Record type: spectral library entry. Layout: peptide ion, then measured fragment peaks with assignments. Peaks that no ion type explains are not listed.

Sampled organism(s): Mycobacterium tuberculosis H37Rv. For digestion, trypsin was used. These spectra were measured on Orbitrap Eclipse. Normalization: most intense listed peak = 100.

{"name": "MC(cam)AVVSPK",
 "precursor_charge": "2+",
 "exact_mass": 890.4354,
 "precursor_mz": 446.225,
 "data": [[129.102, 37, "y1-H2O+"], [130.086, 23, "y1-NH3+"], [147.113, 52, "y1+"], [244.166, 100, "y2+"], [292.080, 28, "b2+"], [331.145, 36, "int(C(cam)AV)"], [331.200, 92, "y3+"], [363.116, 21, "b3+"], [430.266, 27, "y4+"], [529.339, 29, "y5+"], [600.374, 89, "y6+"], [760.406, 65, "y7+"]]}
Estimated confidence: high, 99%